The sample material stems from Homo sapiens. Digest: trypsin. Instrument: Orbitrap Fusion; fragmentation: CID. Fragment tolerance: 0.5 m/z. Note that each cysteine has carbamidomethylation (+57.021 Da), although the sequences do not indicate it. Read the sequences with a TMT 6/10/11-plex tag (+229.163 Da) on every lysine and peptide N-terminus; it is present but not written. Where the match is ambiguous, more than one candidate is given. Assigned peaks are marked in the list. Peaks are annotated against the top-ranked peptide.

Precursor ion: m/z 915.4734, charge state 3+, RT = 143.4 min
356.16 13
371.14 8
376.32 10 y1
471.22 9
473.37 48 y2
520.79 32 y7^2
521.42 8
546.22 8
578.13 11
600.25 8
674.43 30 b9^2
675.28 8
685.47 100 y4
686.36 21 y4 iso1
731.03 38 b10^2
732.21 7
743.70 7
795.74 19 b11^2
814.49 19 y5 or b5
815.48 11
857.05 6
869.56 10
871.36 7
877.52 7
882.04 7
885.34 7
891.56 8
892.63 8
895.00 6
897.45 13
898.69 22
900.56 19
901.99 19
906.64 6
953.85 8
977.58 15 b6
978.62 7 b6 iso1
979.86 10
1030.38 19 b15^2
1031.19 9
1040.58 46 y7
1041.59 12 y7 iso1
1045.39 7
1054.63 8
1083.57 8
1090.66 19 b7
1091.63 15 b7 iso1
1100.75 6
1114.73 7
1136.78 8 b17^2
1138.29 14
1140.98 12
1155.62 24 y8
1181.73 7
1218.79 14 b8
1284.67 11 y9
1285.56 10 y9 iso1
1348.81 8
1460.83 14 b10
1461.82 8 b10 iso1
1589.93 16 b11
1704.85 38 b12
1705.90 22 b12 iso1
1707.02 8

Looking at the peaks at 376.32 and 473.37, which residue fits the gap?
The residue matching the gap of 97.05 is proline (P), residue mass 97.05.

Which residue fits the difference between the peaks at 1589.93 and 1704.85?
The gap comes to 114.92. The residue that fits is aspartate (D), residue mass 115.03.

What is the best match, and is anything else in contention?
VWDIAYLQEIEDPEEPDPK
Posterior probability: 0.99
Alternative assignments: none